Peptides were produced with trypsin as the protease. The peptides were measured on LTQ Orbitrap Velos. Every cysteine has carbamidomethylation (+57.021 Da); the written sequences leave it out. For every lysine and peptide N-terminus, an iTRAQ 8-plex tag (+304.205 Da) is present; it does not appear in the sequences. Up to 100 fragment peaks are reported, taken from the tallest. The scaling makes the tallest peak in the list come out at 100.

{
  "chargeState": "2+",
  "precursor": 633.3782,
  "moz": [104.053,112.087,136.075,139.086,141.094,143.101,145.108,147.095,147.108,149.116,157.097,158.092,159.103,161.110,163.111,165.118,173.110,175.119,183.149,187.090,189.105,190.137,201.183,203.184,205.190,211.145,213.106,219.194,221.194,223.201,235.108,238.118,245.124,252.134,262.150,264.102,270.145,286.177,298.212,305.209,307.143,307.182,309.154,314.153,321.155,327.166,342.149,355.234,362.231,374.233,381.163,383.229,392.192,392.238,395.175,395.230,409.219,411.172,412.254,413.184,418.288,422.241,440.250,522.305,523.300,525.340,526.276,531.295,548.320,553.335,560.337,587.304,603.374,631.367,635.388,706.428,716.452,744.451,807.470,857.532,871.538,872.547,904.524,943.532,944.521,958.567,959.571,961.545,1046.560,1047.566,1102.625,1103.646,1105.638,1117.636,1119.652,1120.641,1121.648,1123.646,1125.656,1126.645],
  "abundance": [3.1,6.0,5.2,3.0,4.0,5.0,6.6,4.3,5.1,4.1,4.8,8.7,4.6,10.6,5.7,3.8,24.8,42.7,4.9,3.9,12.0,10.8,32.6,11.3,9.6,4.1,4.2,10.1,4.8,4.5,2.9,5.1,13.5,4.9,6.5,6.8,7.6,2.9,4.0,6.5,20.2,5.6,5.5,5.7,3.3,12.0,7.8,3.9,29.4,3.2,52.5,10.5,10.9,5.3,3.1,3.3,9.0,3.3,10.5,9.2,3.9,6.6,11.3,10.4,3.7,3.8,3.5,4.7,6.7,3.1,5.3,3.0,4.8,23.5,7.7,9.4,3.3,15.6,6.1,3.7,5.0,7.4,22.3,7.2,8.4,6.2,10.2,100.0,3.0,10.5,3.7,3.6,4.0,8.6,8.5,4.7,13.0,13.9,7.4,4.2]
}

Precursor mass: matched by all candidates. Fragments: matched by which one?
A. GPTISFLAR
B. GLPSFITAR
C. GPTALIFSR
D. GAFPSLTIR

Option C, GPTALIFSR. In terms of matched b and y ions, the counts are 6 for A, 3 for B, 13 for C and 3 for D.

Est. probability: 99%
Peak assignments:
y1: 175.119
y2: 262.150
y3: 409.219
y4: 522.305
y5: 635.388
y6: 706.428
y7: 807.470
y8: 904.524
b1: 362.231
b3: 560.337
b4: 631.367
b5: 744.451
b6: 857.532
y1-17: 158.092
y2-17: 245.124
y3-17: 392.192
y7-18(2+): 395.230
a4: 603.374
int PTA-18: 252.134
int PTA: 270.145
int TAL: 286.177
int ALI: 298.212
int PTAL: 383.229
R-17 immonium: 112.087